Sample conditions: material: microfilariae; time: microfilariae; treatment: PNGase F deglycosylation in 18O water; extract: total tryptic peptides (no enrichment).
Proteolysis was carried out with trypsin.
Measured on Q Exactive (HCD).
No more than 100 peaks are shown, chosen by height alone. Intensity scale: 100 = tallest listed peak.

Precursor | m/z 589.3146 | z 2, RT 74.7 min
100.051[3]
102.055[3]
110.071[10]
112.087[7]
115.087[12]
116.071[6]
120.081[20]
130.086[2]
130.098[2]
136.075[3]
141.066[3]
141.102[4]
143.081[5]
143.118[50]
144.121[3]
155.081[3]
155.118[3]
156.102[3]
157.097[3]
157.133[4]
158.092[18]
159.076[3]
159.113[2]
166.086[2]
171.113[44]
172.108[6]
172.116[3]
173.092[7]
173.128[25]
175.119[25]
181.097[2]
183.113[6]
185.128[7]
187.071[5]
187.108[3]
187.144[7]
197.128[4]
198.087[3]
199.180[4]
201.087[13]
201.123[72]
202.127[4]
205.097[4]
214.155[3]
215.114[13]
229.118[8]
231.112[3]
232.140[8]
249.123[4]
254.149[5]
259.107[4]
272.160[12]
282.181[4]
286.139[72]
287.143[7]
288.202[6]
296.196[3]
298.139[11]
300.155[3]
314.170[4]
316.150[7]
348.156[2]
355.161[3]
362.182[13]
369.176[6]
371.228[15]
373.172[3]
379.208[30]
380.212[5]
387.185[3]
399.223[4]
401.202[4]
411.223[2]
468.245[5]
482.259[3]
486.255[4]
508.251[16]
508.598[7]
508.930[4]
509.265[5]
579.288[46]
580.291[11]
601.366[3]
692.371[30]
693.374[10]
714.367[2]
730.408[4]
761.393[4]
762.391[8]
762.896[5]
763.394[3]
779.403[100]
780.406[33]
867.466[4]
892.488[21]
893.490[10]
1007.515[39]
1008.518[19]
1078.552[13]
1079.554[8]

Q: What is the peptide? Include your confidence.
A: VADISLAEFGR, secure

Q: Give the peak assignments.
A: imm. E = 102.055, imm. R-NH3 = 112.087, imm. F = 120.081, a2 = 143.118, a2 13C = 144.121, LA-CO internal = 157.133, y1-NH3 = 158.092, AD-CO internal = 159.076, b2 = 171.113, b2 13C = 172.116, AE-CO internal = 173.092, IS-CO internal = 173.128, y1 = 175.119, IS-H2O internal = 183.113, LA internal = 185.128, AD internal = 187.071, AE internal = 201.087, IS internal = 201.123, IS internal 13C = 202.127, FG internal = 205.097, y2-NH3 = 215.114, DI internal = 229.118, y2 = 232.140, SLA-H2O internal = 254.149, SLA internal = 272.160, b3 = 286.139, b3 13C = 287.143, DIS-H2O internal = 298.139, ADI internal = 300.155, LAE internal = 314.170, DIS internal = 316.150, AEF internal = 348.156, y3-NH3 = 362.182, a4 = 371.228, y3 = 379.208, y3 13C = 380.212, ADIS internal = 387.185, b4 = 399.223, SLAE internal = 401.202, b5-H2O = 468.245, b5 = 486.255, y4 = 508.251, y5 = 579.288, y5 13C = 580.291, y6 = 692.371, y6 13C = 693.374, y7-H2O = 761.393, y7 = 779.403, y7 13C = 780.406, y8 = 892.488, y8 13C = 893.490, y9 = 1007.515, y9 13C = 1008.518, y10 = 1078.552, y10 13C = 1079.554

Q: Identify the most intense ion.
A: The ion at m/z 779.403 is y7, corresponding to the last 7 residues (SLAEFGR), charge 1+.

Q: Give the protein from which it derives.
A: Adenosylhomocysteinase (Bm13840, A0A1I9G5Y4), residues 10 to 20 (not unique: other genes encoding it, 1).

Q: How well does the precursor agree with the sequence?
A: Since the calculated m/z is 589.3142, the error works out to +0.6 ppm.

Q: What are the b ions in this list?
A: b2, b3, b4 and b5.